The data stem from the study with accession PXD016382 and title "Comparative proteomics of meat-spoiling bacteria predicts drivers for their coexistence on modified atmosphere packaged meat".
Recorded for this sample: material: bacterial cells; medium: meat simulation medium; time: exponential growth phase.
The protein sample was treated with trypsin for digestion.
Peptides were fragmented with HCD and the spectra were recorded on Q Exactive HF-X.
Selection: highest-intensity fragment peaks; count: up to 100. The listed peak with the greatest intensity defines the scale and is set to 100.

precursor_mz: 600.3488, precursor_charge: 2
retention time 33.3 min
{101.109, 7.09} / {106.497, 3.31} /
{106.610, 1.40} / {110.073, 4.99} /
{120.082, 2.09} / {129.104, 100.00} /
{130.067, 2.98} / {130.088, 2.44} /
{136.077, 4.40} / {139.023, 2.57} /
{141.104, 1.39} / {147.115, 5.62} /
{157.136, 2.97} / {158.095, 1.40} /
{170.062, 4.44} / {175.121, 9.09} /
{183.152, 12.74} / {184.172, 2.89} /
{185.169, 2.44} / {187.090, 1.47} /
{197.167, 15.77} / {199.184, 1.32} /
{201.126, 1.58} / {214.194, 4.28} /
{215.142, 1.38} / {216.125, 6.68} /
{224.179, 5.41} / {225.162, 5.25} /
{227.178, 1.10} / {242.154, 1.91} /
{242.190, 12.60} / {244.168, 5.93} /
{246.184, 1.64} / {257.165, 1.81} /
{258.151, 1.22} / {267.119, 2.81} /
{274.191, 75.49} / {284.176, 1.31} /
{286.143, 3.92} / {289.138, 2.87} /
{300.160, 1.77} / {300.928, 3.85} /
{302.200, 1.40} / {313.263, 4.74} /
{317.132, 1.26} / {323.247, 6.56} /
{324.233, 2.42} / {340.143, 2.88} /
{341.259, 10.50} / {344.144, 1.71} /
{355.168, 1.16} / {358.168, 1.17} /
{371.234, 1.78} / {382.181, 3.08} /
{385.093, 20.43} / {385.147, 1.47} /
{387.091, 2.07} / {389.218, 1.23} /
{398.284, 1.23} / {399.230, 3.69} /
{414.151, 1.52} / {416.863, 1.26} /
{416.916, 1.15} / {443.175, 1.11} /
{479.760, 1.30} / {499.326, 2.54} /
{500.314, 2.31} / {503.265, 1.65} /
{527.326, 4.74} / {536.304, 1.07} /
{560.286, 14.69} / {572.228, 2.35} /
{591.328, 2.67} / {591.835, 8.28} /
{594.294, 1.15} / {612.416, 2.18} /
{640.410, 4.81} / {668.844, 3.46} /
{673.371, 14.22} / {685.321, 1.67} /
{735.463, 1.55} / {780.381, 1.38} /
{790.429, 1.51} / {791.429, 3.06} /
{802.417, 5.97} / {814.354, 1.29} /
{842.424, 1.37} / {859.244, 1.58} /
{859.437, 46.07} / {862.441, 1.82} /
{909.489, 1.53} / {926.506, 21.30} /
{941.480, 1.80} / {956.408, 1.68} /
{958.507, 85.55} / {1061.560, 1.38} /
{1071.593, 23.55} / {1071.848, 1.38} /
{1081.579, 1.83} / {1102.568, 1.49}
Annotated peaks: 175.121 -> y1, 274.191 -> y2, 389.218 -> y3, 503.265 -> y4, 560.286 -> y5, 673.371 -> y6, 802.417 -> y7, 859.437 -> y8, 958.507 -> y9, 479.760 -> y9²⁺, 1071.593 -> y10, 536.304 -> y10²⁺, 242.190 -> b2, 341.259 -> b3, 398.284 -> b4, 527.326 -> b5, 640.410 -> b6, 926.506 -> b9, 158.095 -> y1-NH3, 257.165 -> y2-NH3, 941.480 -> y9-NH3, 224.179 -> b2-H2O, 225.162 -> b2-NH3, 323.247 -> b3-H2O, 324.233 -> b3-NH3, 101.109 -> a1, 214.194 -> a2, 313.263 -> a3, 612.416 -> a6, 591.835 -> parent-NH3²⁺, 286.143 -> int. VGE, 300.160 -> int. GEI, 399.230 -> int. IVGE
Proposed peptides: {"KIVGEIGNDVR": "almost certain, 99%"}
Formula: C51H90N16O17 | Mass error: +13.4 ppm | Explained intensity: 58% | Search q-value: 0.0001 | Stretches of unproven order: none